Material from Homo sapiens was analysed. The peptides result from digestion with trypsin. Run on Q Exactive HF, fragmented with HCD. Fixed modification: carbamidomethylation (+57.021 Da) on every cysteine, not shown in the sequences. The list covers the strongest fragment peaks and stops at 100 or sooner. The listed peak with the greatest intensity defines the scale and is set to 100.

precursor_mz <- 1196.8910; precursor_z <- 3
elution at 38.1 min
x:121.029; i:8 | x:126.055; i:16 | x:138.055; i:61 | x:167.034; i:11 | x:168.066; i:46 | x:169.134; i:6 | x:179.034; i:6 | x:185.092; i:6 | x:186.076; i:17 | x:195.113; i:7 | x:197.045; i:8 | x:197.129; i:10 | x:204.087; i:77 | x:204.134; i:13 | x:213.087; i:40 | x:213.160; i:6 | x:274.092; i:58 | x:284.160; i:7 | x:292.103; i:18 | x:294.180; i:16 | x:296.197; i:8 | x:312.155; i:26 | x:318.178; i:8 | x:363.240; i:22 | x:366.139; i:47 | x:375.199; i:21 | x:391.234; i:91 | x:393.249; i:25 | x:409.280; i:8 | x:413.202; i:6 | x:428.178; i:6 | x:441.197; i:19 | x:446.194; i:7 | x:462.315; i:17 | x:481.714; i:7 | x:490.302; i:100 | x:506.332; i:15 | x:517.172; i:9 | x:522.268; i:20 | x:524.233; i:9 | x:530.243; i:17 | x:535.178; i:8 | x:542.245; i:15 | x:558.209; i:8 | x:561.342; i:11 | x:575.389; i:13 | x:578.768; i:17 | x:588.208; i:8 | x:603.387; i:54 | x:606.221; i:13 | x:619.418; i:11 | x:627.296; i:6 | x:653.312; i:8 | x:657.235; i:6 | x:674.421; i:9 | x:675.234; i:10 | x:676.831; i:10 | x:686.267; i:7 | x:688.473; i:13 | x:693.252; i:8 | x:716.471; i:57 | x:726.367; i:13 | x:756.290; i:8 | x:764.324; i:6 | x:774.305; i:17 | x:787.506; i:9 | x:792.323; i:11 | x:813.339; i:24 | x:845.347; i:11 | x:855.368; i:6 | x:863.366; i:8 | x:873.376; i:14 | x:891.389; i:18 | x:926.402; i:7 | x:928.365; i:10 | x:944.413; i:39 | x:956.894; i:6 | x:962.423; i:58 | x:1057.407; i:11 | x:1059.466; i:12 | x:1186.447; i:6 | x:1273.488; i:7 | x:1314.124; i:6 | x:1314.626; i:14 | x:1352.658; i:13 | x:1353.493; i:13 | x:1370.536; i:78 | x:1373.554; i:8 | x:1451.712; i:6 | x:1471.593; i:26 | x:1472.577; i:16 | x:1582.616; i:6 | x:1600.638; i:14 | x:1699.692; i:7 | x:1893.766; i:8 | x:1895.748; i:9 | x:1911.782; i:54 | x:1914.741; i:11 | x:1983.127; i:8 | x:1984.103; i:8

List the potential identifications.
1. CSGTEASVVAPPPVVLLPDVETPSEEDCMFGNGK (confident)

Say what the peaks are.
490.30: PPPVV internal, 391.23: PPPV internal, 1370.54: y12, 962.42: b10, 1911.78: y17, 603.39: PPPVVL internal, 944.41: b10-H2O, 1471.59: y13, 312.16: PDV internal, 393.25: PPVV internal, 813.34: y7, 375.20: y4, 522.27: y5, 441.20: PDVE internal, 891.39: b9, 774.31: b8-H2O, 294.18: PPV internal, 506.33: PPVVL internal, 542.25: PDVET internal, 1600.64: y14, 1314.63: y24++ isotope, 873.38: b9-H2O, 204.13: y2, 1352.66: b14, 606.22: b6, 1353.49: y12-NH3, 1059.47: b11, 1057.41: y9, 619.42: PPVVLL internal, 792.32: b8, 928.37: y8, 675.23: b7-H2O, 517.17: b5-H2O, 653.31: y6, 588.21: b6-H2O, 558.21: PSEED internal, 296.20: PVV internal, 1893.77: y17-H2O, 693.25: b7, 409.28: PVVL internal, 318.18: y3, 535.18: b5, 1273.49: y11, 1699.69: y15, 1314.12: y24++, 1451.71: b15, 764.32: a8, 1186.45: y10, 1582.62: y14-H2O

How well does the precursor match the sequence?
Theory gives m/z 1196.8896; the error is then +1.2 ppm.